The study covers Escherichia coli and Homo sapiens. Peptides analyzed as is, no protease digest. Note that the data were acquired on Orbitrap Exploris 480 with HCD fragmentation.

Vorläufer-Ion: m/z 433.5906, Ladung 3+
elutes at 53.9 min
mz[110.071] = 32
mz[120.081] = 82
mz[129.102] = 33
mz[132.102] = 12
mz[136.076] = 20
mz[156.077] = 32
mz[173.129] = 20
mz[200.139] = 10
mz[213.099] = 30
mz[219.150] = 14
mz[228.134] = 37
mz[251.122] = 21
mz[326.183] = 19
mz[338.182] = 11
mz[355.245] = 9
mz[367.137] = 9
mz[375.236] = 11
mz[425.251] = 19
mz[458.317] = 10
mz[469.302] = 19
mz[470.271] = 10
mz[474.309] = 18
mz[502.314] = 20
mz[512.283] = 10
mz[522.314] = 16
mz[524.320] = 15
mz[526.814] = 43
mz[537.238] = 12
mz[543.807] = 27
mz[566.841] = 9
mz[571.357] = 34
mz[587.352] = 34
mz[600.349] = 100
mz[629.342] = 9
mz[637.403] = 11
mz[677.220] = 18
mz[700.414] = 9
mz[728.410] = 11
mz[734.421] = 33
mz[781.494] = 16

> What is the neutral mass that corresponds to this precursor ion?
The expression (m/z − 1.00728) × 3 evaluates to 1297.750 Da.

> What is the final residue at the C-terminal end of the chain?
Leucine or isoleucine, i.e. L/I.

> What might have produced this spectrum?
VFDRPLPVSRL
Reliability: very strong
Also possible: none in contention

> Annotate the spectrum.
y(1) = 132.102; y(3) = 375.236; y(4) = 474.309; y(5) = 571.357; y(7) = 781.494; y(8) 2+ = 469.302; y(9) 2+ = 526.814; y(10) 2+ = 600.349; b(6) = 728.410; a(2) = 219.150; a(6) = 700.414; immonium F = 120.081

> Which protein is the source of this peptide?
Proteasome subunit alpha type-1 (PSMA1, P25786, Homo sapiens), residues 98 to 108.